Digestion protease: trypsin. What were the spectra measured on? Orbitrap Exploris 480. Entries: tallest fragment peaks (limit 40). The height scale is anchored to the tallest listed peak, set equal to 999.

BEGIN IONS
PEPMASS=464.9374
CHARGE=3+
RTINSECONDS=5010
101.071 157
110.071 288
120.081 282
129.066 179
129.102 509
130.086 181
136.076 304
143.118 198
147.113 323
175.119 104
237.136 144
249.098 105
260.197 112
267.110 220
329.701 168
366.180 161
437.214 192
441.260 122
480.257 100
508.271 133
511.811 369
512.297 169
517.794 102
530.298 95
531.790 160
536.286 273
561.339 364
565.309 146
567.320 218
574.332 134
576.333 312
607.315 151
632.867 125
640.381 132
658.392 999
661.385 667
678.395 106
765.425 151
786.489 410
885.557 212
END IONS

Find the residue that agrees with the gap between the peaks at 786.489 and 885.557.
Taking the difference yields 99.068, in agreement with valine (V), residue mass 99.068.

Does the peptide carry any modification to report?
No modifications to list.

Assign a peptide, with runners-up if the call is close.
AGIEHVKPPGFIK
Chance of being right: 99%

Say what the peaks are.
m/z 101.07: a2
m/z 110.07: immonium H
m/z 120.08: immonium F
m/z 129.07: b2
m/z 129.10: y1-H2O
m/z 130.09: y1-NH3
m/z 147.11: y1
m/z 237.14: HV internal
m/z 249.10: EH-H2O internal
m/z 260.20: y2
m/z 267.11: EH internal
m/z 329.70: y6(2+)
m/z 366.18: EHV internal
m/z 437.21: GIEH internal
m/z 441.26: y12(3+)
m/z 511.81: y9(2+)
m/z 561.34: y5
m/z 576.33: y10(2+)
m/z 607.32: b6
m/z 658.39: y6
m/z 661.39: y12(2+)
m/z 786.49: y7
m/z 885.56: y8